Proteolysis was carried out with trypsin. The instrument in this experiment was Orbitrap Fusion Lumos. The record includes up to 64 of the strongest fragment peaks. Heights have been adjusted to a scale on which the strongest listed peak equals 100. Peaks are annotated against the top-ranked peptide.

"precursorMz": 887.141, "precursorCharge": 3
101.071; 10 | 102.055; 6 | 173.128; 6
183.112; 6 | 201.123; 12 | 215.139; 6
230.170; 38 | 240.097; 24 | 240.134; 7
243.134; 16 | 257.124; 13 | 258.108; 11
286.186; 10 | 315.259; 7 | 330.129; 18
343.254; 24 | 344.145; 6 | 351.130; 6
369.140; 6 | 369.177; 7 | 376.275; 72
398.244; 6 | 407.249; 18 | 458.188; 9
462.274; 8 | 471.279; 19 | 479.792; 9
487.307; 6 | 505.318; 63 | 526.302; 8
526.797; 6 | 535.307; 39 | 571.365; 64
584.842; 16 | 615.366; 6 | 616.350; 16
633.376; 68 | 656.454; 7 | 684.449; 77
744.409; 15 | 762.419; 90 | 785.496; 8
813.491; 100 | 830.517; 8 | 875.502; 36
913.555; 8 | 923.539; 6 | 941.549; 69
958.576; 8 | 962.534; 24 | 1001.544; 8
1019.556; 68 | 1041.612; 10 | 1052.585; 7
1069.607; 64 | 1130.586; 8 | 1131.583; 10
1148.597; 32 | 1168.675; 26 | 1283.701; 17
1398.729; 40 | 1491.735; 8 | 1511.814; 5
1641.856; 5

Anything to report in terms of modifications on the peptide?
Yes - a TMT 6/10/11-plex tag on the N-terminus, succinylation on K2 and a TMT 6/10/11-plex tag on K18.

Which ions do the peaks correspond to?
376.28 y1 +K(+229.16) | 505.32 y2 +E | 633.38 y3 +Q | 762.42 y4 +E | 875.50 y5 +L | 962.53 y6 +S | 1019.56 y7 +G | 1148.60 y8 +E | 1491.74 y11 +DDL | 343.25 b1 +(+229.16)-I | 571.37 b2 +K(+100.02) | 286.19 b2²⁺ | 684.45 b3 +L | 813.49 b4 +E | 407.25 b4²⁺ | 941.55 b5 +Q | 471.28 b5²⁺ | 1069.61 b6 +Q | 535.31 b6²⁺ | 1168.68 b7 +V | 584.84 b7²⁺ | 1283.70 b8 +D | 1398.73 b9 +D | 1511.81 b10 +L | 487.31 y2-H2O | 615.37 y3-H2O | 616.35 y3-NH3 | 744.41 y4-H2O | 1001.54 y7-H2O | 1130.59 y8-H2O | 398.24 b4-H2O²⁺ | 923.54 b5-H2O | 462.27 b5-H2O²⁺ | 1052.59 b6-NH3 | 526.30 b6-H2O²⁺ | 526.80 b6-NH3²⁺ | 315.26 a1 | 656.45 a3 | 785.50 a4 | 913.56 a5 | 1041.61 a6 | 173.13 internal SL-CO | 183.11 internal SL-H2O | 201.12 internal SL | 215.14 internal LE-CO | 240.10 internal EQ-H2O | 243.13 internal LE | 257.12 internal QQ | 258.11 internal EQ | 330.13 internal VDD | 344.15 internal DDL | 458.19 internal QVDD | 101.07 imm(Q) | 102.06 imm(E) | 230.17 intact tag | 1131.58 y8-H2O iso1

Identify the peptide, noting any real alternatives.
(+229.16)-IK(+100.02)LEQQVDDLEGSLEQEK(+229.16), 90%

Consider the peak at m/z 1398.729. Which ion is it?
The signal at m/z 1398.729 is annotated b9: the first 9 residues (IKLEQQVDD), charge 1+.

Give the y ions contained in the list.
y1, y2, y3, y4, y5, y6, y7, y8 and y11.